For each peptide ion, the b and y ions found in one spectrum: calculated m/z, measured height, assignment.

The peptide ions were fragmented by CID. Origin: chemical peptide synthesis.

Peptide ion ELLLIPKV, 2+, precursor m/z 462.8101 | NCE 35
343.234 | 1000 "y3"
456.318 | 720 "y4"
569.402 | 160 "y5"
682.486 | 120 "y6"
582.386 | 80 "b5"
243.134 | 70 "b2"
356.218 | 70 "b3"
246.181 | 50 "y2"
341.747 | 40 "y6(2+)"
469.302 | 20 "b4"
404.271 | 10 "b7(2+)"
807.534 | 10 "b7"

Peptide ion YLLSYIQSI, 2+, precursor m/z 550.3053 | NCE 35
460.277 | 1000 "y4"
753.418 | 909 "b6"
347.193 | 757 "y3"
640.334 | 727 "b5"
881.477 | 606 "b7"
968.509 | 515 "b8"
219.134 | 455 "y2"
710.372 | 394 "y6"
477.271 | 333 "b4"
390.239 | 273 "b3"
623.340 | 273 "y5"
277.155 | 151 "b2"
823.456 | 151 "y7"

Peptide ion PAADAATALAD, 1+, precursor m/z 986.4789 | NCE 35
853.441 | 1000 "b10"
782.404 | 950 "b9"
669.320 | 370 "b8"
355.161 | 230 "b4"
497.235 | 150 "b6"
598.283 | 140 "b7"
426.198 | 60 "b5"
632.325 | 30 "y7"
818.389 | 20 "y9"
490.251 | 10 "y5"
747.352 | 10 "y8"

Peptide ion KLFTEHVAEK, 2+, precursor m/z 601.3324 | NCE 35
960.479 | 1000 "y8"
1073.563 | 591 "y9"
537.285 | 545 "y9(2+)"
583.320 | 455 "y5"
813.410 | 409 "y7"
1055.552 | 364 "b9"
528.280 | 250 "b9(2+)"
855.472 | 250 "b7"
347.193 | 205 "y3"
926.509 | 205 "b8"
480.743 | 182 "y8(2+)"
712.362 | 159 "y6"
446.261 | 136 "y4"
756.404 | 114 "b6"
242.186 | 91 "b2"
463.758 | 91 "b8(2+)"
619.345 | 91 "b5"
276.155 | 68 "y2"
389.255 | 68 "b3"
428.240 | 68 "b7(2+)"
378.706 | 45 "b6(2+)"
407.209 | 45 "y7(2+)"
490.302 | 45 "b4"

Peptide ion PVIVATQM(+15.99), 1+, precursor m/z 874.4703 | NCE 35
709.424 | 1000 "b7"
581.366 | 450 "b6"
480.318 | 410 "b5"
565.265 | 300 "y5"
466.197 | 280 "y4"
395.159 | 250 "y3"
678.349 | 200 "y6"
409.281 | 170 "b4"
310.213 | 70 "b3"
294.112 | 20 "y2"

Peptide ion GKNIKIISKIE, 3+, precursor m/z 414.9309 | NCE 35
476.271 | 1000 "y4"
589.356 | 946 "y5"
529.334 | 784 "y9(2+)"
327.719 | 648 "b6(2+)"
541.346 | 486 "b5"
702.440 | 297 "y6"
351.723 | 270 "y6(2+)"
186.124 | 216 "b2"
384.261 | 216 "b7(2+)"
548.366 | 216 "b10(2+)"
472.313 | 162 "y8(2+)"
654.430 | 162 "b6"
295.181 | 135 "y5(2+)"
491.824 | 135 "b9(2+)"
148.060 | 81 "y1"
261.145 | 81 "y2"
389.239 | 81 "y3"
271.176 | 54 "b5(2+)"
300.167 | 54 "b3"
830.535 | 27 "y7"

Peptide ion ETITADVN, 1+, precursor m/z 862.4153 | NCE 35
730.362 | 1000 "b7"
631.293 | 400 "b6"
519.241 | 240 "y5"
516.266 | 140 "b5"
632.325 | 100 "y6"
418.193 | 60 "y4"
445.229 | 60 "b4"
344.182 | 20 "b3"

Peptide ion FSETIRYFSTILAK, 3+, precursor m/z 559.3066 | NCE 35
721.406 | 1000 "y12(2+)"
765.404 | 550 "b13(2+)"
656.885 | 340 "y11(2+)"
545.366 | 140 "y5"
632.398 | 120 "y6"
549.819 | 110 "y9(2+)"
606.361 | 100 "y10(2+)"
729.885 | 100 "b12(2+)"
235.108 | 70 "b2"
522.761 | 70 "b8(2+)"
673.343 | 40 "b11(2+)"
471.768 | 30 "y8(2+)"
779.466 | 30 "y7"
942.529 | 30 "y8"
367.695 | 20 "b6(2+)"
444.318 | 20 "y4"
449.227 | 20 "b7(2+)"
465.198 | 20 "b4"
734.383 | 20 "b6"
331.234 | 10 "y3"
897.446 | 10 "b7"

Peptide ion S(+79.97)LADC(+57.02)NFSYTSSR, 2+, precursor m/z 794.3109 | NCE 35
700.326 | 1000 "y6"
450.231 | 650 "y4"
1236.495 | 500 "y10"
613.294 | 390 "y5"
654.270 | 350 "y11(2+)"
961.437 | 350 "y8"
1121.468 | 320 "y9"
847.394 | 300 "y7"
349.183 | 290 "y3"
352.127 | 190 "b3"
618.751 | 120 "y10(2+)"
888.296 | 120 "b7"
1307.532 | 120 "y11"
262.151 | 70 "y2"
467.154 | 70 "b4"
627.184 | 70 "b5"
741.227 | 70 "b6"
281.090 | 50 "b2"
350.667 | 40 "y6(2+)"
561.238 | 40 "y9(2+)"
710.812 | 30 "y12(2+)"
1138.391 | 20 "b9"
1239.439 | 20 "b10"
1326.471 | 20 "b11"
975.328 | 10 "b8"

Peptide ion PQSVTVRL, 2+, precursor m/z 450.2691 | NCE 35
674.420 | 1000 "y6"
226.119 | 350 "b2"
384.722 | 280 "b7(2+)"
488.319 | 160 "y4"
587.388 | 140 "y5"
802.478 | 100 "y7"
313.151 | 80 "b3"
412.219 | 50 "b4"
288.203 | 40 "y2"
387.271 | 30 "y3"
401.743 | 30 "y7(2+)"
244.663 | 20 "y4(2+)"
768.436 | 20 "b7"
337.713 | 10 "y6(2+)"
513.267 | 10 "b5"